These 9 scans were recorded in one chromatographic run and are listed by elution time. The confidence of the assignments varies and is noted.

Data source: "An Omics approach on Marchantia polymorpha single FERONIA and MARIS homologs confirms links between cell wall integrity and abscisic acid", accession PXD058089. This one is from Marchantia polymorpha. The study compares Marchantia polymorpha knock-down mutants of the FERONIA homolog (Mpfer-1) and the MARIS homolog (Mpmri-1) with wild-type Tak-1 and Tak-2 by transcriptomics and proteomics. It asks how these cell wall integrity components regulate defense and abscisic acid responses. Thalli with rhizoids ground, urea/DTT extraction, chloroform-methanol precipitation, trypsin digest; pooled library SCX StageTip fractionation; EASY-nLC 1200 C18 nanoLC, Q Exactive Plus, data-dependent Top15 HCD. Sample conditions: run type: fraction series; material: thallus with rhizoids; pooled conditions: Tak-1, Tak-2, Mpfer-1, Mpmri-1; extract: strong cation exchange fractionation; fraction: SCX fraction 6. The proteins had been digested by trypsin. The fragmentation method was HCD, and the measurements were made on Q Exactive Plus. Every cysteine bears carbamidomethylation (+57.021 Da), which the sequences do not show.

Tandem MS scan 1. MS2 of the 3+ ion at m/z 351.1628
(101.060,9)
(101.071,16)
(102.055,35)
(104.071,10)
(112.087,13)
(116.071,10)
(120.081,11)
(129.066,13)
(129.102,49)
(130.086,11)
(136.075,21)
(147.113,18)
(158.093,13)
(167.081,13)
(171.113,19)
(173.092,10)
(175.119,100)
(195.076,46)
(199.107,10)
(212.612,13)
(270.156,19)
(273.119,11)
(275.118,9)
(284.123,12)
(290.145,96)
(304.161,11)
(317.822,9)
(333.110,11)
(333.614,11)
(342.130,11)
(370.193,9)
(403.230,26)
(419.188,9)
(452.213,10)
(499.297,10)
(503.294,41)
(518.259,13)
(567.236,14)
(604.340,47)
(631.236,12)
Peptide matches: {"EM[Oxidation]KEDIDR": 0.80, "something unlisted": 0.20}
Matched peaks: 175.119: y1+ | 290.145: y2+ | 403.230: y3+ | 518.259: y4+ | 158.093: y1-NH3+ | 273.119: y2-NH3+ | 631.236: b5-H2O+ | 102.055: a1+ | 112.087: imm R-NH3

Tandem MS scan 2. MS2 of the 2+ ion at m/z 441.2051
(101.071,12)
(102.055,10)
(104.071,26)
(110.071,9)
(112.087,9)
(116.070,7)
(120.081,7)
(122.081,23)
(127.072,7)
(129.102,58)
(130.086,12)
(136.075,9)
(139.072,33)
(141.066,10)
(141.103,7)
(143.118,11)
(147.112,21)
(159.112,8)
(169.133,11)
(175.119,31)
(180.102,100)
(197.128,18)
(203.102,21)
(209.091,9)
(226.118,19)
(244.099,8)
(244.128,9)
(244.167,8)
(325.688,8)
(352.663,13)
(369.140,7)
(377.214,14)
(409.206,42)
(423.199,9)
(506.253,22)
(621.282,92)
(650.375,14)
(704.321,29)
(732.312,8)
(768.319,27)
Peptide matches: {"LM[Oxidation]DETTR": 0.95}
Mods: oxidation on M2 | Formula: C34H60N10O15S | Theoretical neutral mass: 880.3960 Da | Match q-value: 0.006 | Residues the ladder does not order: none
Matched peaks: 175.119: y1+ | 377.214: y3+ | 506.253: y4+ | 621.282: y5+ | 768.319: y6+ | 704.321: y6-CH4SO+ | 197.128: b2-CH4SO+ | 409.206: prec-CH4SO++ | 102.055: imm E | 112.087: imm R-NH3

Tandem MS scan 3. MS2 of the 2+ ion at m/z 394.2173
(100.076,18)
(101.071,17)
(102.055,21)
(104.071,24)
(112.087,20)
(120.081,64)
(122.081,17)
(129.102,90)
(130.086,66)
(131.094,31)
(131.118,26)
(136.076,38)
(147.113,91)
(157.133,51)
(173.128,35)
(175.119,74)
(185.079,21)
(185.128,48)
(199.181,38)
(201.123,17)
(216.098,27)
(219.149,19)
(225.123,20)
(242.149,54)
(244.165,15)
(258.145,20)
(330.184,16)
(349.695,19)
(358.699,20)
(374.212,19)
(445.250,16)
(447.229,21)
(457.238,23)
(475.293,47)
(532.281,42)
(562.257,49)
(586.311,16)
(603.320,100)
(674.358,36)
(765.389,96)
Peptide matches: none found

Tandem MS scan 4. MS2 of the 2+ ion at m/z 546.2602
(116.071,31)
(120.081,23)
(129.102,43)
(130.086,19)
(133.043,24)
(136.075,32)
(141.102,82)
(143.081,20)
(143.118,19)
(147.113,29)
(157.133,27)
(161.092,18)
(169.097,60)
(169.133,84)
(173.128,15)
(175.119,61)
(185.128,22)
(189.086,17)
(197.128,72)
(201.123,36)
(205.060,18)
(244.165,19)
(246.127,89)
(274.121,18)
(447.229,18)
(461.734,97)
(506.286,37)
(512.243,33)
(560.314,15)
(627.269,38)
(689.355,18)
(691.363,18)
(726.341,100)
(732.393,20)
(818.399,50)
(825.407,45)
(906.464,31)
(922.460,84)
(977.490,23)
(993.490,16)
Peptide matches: {"CLEELSNAR": 0.90}
Mods: only the fixed ones | Formula: C43H74N14O17S | Theoretical neutral mass: 1090.5077 Da | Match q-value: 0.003 | Residues the ladder does not order: C1-L2, S6-A8
Matched peaks: 175.119: y1+ | 447.229: y4+ | 560.314: y5+ | 689.355: y6+ | 818.399: y7+ | 274.121: b2+ | 133.043: a1+ | 246.127: a2+

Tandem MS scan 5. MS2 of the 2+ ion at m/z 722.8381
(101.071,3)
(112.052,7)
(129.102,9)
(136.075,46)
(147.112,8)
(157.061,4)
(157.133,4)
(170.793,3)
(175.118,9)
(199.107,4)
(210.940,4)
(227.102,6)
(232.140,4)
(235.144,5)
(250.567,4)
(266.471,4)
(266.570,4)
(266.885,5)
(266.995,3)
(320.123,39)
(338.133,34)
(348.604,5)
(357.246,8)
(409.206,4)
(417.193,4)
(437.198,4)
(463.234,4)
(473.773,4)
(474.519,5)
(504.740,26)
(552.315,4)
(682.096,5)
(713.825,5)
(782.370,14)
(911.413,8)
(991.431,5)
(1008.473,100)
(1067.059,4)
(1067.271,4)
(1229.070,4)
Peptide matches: {"SSYVPEGGATAYSR": 0.90}
Mods: none | Formula: C62H93N17O23 | Theoretical neutral mass: 1443.6630 Da | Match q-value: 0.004 | Protein's organism: Marchantia polymorpha | Residues the ladder does not order: S1-Y3, G7-S13
Matched peaks: 175.118: y1+ | 782.370: y8+ | 911.413: y9+ | 1008.473: y10+ | 504.740: y10++ | 338.133: b3+ | 437.198: b4+ | 157.061: b2-H2O+ | 320.123: b3-H2O+ | 409.206: a4+ | 713.825: prec-H2O++ | 199.107: internal-PE-CO | 227.102: internal-PE | 136.075: imm Y

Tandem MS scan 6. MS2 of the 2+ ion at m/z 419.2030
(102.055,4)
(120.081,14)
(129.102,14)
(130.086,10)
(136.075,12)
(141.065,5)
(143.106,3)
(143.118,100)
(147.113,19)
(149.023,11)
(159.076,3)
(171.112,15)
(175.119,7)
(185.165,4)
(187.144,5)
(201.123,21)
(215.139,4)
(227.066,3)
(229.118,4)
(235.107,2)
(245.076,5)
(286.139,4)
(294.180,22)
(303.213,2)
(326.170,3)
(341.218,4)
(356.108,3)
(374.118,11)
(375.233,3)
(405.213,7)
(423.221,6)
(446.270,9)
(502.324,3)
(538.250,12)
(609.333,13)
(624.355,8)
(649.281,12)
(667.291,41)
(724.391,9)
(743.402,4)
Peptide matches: {"GLEDEFK": 0.95}
Mods: none | Formula: C37H56N8O14 | Theoretical neutral mass: 836.3916 Da | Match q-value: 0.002 | Protein's organism: Marchantia polymorpha | Residues the ladder does not order: G1-L2
Matched peaks: 147.113: y1+ | 294.180: y2+ | 423.221: y3+ | 538.250: y4+ | 667.291: y5+ | 171.112: b2+ | 129.102: y1-H2O+ | 130.086: y1-NH3+ | 405.213: y3-H2O+ | 649.281: y5-H2O+ | 143.118: a2+ | 227.066: internal-ED-H2O | 245.076: internal-ED | 356.108: internal-EDE-H2O | 374.118: internal-EDE | 102.055: imm E | 120.081: imm F

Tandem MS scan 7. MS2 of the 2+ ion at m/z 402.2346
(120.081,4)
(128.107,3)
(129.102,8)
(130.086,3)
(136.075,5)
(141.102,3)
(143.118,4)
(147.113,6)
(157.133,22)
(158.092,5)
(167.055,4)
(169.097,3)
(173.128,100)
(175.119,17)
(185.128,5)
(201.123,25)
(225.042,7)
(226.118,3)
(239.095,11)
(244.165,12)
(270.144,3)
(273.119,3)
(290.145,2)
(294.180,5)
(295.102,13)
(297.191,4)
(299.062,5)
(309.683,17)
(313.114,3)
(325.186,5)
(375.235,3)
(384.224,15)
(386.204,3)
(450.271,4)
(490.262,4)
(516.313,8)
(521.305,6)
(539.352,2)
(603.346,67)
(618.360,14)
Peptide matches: {"SLSILDR": 0.60, "something unlisted": 0.40}
Matched peaks: 175.119: y1+ | 290.145: y2+ | 516.313: y4+ | 603.346: y5+ | 201.123: b2+ | 158.092: y1-NH3+ | 273.119: y2-NH3+ | 386.204: y3-NH3+ | 270.144: b3-H2O+ | 173.128: a2+

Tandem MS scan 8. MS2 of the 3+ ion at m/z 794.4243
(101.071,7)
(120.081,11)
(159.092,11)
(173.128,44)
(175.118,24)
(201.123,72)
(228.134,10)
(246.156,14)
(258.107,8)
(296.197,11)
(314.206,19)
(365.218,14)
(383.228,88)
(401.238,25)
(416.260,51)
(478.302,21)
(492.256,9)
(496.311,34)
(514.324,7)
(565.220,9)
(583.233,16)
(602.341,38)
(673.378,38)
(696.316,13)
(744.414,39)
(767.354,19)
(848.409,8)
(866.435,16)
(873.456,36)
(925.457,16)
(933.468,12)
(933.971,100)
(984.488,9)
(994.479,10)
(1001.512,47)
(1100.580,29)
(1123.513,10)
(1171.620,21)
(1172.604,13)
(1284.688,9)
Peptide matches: no peptide assigned

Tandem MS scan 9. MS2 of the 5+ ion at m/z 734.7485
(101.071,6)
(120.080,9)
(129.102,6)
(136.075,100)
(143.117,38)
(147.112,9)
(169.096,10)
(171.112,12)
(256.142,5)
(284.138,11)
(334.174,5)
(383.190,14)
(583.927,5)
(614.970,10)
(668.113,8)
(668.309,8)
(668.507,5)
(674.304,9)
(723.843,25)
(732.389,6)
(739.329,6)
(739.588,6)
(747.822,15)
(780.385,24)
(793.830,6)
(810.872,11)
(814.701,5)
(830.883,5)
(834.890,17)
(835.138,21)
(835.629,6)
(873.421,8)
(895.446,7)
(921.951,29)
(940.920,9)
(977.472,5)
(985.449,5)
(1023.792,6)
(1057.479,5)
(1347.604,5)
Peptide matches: no reliable match